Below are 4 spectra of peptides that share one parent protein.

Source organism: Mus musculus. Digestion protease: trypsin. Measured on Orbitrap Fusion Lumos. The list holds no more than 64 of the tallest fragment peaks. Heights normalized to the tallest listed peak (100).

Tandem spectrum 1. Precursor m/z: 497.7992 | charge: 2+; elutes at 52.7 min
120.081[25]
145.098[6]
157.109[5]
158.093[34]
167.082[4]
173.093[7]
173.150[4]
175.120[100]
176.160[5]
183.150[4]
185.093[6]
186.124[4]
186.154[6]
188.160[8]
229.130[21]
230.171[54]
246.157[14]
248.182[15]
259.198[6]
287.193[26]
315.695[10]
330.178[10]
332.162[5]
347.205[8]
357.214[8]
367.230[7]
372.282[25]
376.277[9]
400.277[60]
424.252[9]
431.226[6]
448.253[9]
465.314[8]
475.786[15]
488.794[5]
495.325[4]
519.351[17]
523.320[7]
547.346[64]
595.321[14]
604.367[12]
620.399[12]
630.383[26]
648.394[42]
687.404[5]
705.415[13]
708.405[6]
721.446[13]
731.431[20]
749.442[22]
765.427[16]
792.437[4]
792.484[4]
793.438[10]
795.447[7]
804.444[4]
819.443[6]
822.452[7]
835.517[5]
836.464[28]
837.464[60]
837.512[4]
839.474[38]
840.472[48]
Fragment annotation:
175.120 y1
246.157 y2
347.205 y3
448.253 y4
595.321 y5
708.405 y6
287.193 b1
400.277 b2
547.346 b3
648.394 b4
749.442 b5
157.109 y1-H2O
158.093 y1-NH3
229.130 y2-NH3
330.178 y3-NH3
431.226 y4-NH3
630.383 b4-H2O
731.431 b5-H2O
259.198 a1
372.282 a2
519.351 a3
620.399 a4
721.446 a5
488.794 precursor-H2O++
145.098 internal TA-CO
173.093 internal TA
120.081 immonium F
230.171 cleaved tag
Best candidate: [TMT6plex]-GLFTTAR
Assignment confidence: firm, 99%

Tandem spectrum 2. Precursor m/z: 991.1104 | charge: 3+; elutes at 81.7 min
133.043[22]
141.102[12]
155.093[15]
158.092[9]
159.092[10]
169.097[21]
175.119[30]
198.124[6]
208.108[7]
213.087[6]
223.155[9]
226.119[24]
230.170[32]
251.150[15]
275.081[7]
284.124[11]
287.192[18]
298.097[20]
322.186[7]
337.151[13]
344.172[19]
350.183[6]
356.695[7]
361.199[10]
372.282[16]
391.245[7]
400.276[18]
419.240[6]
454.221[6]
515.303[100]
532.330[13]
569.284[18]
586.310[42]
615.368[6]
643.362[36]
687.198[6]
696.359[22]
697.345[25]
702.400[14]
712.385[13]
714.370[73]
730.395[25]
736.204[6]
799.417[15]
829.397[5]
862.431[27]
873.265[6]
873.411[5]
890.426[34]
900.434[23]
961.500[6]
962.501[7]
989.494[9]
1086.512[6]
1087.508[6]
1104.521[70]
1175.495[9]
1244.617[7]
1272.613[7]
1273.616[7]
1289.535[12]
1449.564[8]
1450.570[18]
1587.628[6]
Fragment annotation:
175.119 y1
361.199 y2
586.310 y4
714.370 y5
829.397 y6
900.434 y7
1175.495 y9
1289.535 y10
1449.564 y11
287.192 b1
400.276 b2
515.303 b3
643.362 b4
730.395 b5
890.426 b6
989.494 b7
1104.521 b8
1272.613 b10
158.092 y1-NH3
344.172 y2-NH3
569.284 y4-NH3
697.345 y5-NH3
712.385 b5-H2O
1086.512 b8-H2O
372.282 a2
615.368 a4
702.400 a5
862.431 a6
961.500 a7
1244.617 a10
141.102 internal PA-CO
169.097 internal PA
198.124 internal QP-CO
213.087 internal DP
223.155 internal LH-CO
226.119 internal QP
251.150 internal LH
275.081 internal C[Carbamidomethyl]N
284.124 internal DPA
298.097 internal HC[Carbamidomethyl]
322.186 internal ALH
419.240 internal PALH
133.043 immonium C(cam)
159.092 immonium W
230.170 cleaved tag
1087.508 b8-H2O 13C
1273.616 b10 13C
Best candidate: [TMT6plex]-GLDQSC[Carbamidomethyl]VDPALHC[Carbamidomethyl]NC[Carbamidomethyl]DADQPQWR
Assignment confidence: firm, 99%

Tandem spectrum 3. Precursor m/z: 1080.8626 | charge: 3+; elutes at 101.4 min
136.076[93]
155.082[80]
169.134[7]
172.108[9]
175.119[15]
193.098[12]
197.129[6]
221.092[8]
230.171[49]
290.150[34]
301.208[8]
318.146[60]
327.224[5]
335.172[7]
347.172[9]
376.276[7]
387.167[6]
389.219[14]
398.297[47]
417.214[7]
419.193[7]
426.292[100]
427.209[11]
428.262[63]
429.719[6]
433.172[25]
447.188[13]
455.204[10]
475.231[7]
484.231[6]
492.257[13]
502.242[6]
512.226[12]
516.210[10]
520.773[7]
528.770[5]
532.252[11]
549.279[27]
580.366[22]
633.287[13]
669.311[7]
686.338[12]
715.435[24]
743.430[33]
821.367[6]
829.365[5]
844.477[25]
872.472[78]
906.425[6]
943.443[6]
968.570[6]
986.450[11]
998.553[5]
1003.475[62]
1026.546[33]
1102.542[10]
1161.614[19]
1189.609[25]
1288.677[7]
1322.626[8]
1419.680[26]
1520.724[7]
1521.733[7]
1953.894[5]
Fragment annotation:
175.119 y1
492.257 y4
549.279 y5
686.338 y6
906.425 y8
1003.475 y9
502.242 y9++
1102.542 y10
1322.626 y12
1419.680 y13
1520.724 y14
327.224 b1
426.292 b2
580.366 b4
743.430 b5
872.472 b6
1026.546 b8
1189.609 b9
1288.677 b10
475.231 y4-NH3
532.252 y5-NH3
669.311 y6-NH3
986.450 y9-NH3
398.297 a2
715.435 a5
844.477 a6
998.553 a8
1161.614 a9
155.082 internal PG
169.134 internal VP-CO
193.098 internal GY-CO
197.129 internal VP
221.092 internal GY
318.146 internal PGY
417.214 internal VPGY
419.193 internal TPGY
433.172 internal PGYD
447.188 internal PGYE
455.204 internal PGYH
512.226 internal PGYHG
136.076 immonium Y
230.171 cleaved tag
1521.733 y14 13C
Best candidate: [TMT6plex]-PVPGYEPGYVPGYDTPGYVPGYHGPGYR
Assignment confidence: firm, 99%

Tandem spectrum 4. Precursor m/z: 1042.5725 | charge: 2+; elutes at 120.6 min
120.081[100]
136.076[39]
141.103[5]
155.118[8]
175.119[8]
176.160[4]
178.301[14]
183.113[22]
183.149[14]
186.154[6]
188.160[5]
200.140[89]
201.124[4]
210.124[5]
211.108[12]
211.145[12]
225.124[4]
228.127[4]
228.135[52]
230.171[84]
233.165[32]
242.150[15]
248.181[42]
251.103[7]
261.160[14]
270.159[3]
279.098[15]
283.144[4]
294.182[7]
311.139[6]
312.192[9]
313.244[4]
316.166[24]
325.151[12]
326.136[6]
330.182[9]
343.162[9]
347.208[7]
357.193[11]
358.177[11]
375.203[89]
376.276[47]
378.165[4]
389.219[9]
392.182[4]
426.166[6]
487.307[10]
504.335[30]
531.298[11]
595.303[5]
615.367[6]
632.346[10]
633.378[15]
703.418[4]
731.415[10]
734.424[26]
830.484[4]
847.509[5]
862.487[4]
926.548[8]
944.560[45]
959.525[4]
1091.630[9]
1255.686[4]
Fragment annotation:
376.276 y1
504.335 y2
633.378 y3
734.424 y4
847.509 y5
944.560 y6
1091.630 y7
228.135 b2
375.203 b3
487.307 y2-NH3
615.367 y3-H2O
830.484 y5-NH3
926.548 y6-H2O
210.124 b2-H2O
211.108 b2-NH3
357.193 b3-H2O
358.177 b3-NH3
200.140 a2
347.208 a3
183.149 internal PL-CO
211.145 internal PL
233.165 internal LF-CO
242.150 internal IQ
251.103 internal DY-CO
261.160 internal LF
279.098 internal DY
283.144 internal YF-CO
294.182 internal PLT-H2O
311.139 internal YF
312.192 internal PLT
343.162 internal QVD
378.165 internal VDY
389.219 internal FIQ
426.166 internal DYF
120.081 immonium F
136.076 immonium Y
230.171 cleaved tag
Best candidate: NLFIQVDYFPLTEQK[TMT6plex]
Assignment confidence: firm, 99%

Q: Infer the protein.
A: Contactin-associated protein 1 (Cntnap1, O54991).

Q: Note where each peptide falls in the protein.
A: GLFTTAR (46-52), GLDQSCVDPALHCNCDADQPQWR (719-741), PVPGYEPGYVPGYDTPGYVPGYHGPGYR (1032-1059), NLFIQVDYFPLTEQK (1155-1169).

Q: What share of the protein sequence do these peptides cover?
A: The peptides cover 73 of the 1385 residues, i.e. 5%.